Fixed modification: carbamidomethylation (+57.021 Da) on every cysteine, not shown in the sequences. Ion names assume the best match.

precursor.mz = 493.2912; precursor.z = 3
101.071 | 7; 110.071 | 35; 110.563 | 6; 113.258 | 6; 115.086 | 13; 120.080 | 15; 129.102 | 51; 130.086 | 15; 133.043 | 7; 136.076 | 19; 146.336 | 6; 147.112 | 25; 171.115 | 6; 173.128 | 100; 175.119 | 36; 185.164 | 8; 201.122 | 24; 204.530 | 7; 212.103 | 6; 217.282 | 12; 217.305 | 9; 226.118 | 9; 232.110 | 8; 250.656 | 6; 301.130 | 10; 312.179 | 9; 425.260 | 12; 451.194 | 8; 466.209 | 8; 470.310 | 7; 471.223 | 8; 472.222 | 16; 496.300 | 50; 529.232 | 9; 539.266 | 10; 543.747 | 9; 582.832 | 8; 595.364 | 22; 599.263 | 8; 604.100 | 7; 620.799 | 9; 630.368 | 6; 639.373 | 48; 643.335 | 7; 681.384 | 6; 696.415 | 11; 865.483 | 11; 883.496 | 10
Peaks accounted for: immonium H at 110.071, a2 at 173.128, y1 at 175.119, b2 at 201.122, internal-PN at 212.103, y2 at 312.179, y3 at 425.260, b4 at 470.310, y4 at 496.300, y10^2 at 582.832, y5 at 595.364, y11-H2O^2 at 630.368, y11^2 at 639.373, y6 at 696.415, b8-H2O at 865.483, b8 at 883.496
Suggested sequence: SLLRPNTTVALHR (prob. 0.99)
Calculated monoisotopic mass: 1476.8525 Da
Precursor error: -0.5 ppm
Intensity explained: 53%
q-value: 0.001
Protein's organism: Anncaliia algerae
Order not shown by the fragments: S1-L2, P5-T7

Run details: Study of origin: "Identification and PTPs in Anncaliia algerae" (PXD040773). In terms of species, the sample is from Anncaliia algerae. The study sought new polar tube proteins of the microsporidian Anncaliia algerae. Polar tubes were purified from germinated spores, and their proteins were extracted in three ways (total extract, SDS extract, and sequential SDS then DTT extract) and identified by LC-MS/MS. Experimental condition: material: purified polar tubes from germinated spores; extract: 2.5% SDS extract. Proteins were cut into peptides with trypsin. The fragmentation method was HCD, and the measurements were made on Q Exactive HF.